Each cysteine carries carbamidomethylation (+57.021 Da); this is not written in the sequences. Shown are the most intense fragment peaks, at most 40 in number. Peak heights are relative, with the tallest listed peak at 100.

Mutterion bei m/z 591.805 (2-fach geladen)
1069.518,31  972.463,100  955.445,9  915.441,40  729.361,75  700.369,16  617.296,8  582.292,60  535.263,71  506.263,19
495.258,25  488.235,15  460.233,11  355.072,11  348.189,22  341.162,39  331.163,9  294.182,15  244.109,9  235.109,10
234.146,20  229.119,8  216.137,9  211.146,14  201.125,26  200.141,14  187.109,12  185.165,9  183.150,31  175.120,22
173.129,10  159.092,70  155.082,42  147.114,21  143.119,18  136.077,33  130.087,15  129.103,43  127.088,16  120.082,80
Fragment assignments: {"147.114": "y1 +K", "234.146": "y2 +S", "348.189": "y3 +N", "495.258": "y4 +F", "582.292": "y5 +S", "729.361": "y6 +F", "915.441": "y7 +W", "972.463": "y8 +G", "1069.518": "y9 +P", "535.263": "y9++", "211.146": "b2 +IP", "129.103": "y1-H2O", "130.087": "y1-NH3", "216.137": "y2-H2O", "331.163": "y3-NH3", "955.445": "y8-NH3", "183.150": "a2", "127.088": "int(PG-CO)", "155.082": "int(PG)", "235.109": "int(FS)", "244.109": "int(GW)", "341.162": "int(PGW)", "488.235": "int(PGWF)", "120.082": "imm F", "159.092": "imm W"}
Likeliest peptide: IPGWFSFNSK (high)
Monoisotopic mass: 1181.5869 Da; Intensity explained: 79%; Precursor neutral mass: 1181.595 Da; Order not fixed by the main ion series: none

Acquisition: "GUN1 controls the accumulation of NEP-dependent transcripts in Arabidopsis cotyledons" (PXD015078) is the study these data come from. This sample is of Arabidopsis thaliana origin. Sample details: strain: Col-0; genotype: wild type; material: seedlings (cotyledons); treatment: lincomycin; time: 6 days after sowing; extract: soluble protein fraction. For digestion, trypsin was used. The mass spectrometer was Q Exactive.